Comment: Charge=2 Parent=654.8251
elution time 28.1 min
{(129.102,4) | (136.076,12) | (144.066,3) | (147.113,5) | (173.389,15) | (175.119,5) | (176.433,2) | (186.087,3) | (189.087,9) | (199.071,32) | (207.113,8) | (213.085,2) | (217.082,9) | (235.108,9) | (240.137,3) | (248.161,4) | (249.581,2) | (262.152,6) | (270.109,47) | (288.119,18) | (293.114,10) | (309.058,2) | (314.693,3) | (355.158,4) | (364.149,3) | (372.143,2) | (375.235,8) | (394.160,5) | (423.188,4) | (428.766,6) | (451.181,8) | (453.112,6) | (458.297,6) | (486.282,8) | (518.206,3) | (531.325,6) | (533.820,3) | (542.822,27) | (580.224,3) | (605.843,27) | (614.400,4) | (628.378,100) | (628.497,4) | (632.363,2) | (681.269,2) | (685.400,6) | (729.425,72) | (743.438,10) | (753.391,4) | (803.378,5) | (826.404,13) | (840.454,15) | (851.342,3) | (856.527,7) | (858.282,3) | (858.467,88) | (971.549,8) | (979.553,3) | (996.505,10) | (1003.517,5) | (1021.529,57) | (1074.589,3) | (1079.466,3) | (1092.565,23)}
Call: DTAYETPGVLSR
Certainty: confident
Also possible: none found
Cleavages seen: 9 of 11
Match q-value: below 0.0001
Termini: one end was not made by the enzyme
Order not fixed by the main ion series: D1-T2, G8-V9
Matched peaks:
mz,ion
175.119,y1
262.152,y2
375.235,y3
531.325,y5
628.378,y6
314.693,y6 2+
729.425,y7
858.467,y8
1021.529,y9
1092.565,y10
217.082,b2
288.119,b3
451.181,b4
580.224,b5
681.269,b6
840.454,y8-H2O
1003.517,y9-H2O
199.071,b2-H2O
270.109,b3-H2O
189.087,a2
423.188,a4
207.113,int(AY-CO)
235.108,int(AY)
293.114,int(YE)
364.149,int(AYE)
394.160,int(YET)
136.076,imm Y

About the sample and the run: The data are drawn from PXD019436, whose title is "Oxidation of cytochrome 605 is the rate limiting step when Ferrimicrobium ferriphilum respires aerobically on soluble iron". The sample under study is from Ferrimicrobium acidiphilum DSM 19497. The study asks which respiratory proteins let the acidophilic actinobacterium Ferrimicrobium acidiphilum oxidise extracellular ferrous iron, combining in situ absorbance kinetics on intact cells with genomic and proteomic analysis. For the proteome, a single cell pellet was digested and fractionated offline into 12 fractions, each analysed by LC-MS/MS. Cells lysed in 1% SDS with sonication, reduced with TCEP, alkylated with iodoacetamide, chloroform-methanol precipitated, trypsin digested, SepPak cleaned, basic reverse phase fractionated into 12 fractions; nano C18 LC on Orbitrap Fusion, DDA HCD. Experimental condition: run type: fraction series; strain: DSM 19497; material: cells; fraction: basic reverse phase fraction 05. Enzyme used for proteolysis: trypsin. The instrument in this experiment was Orbitrap Fusion; ions were fragmented by HCD.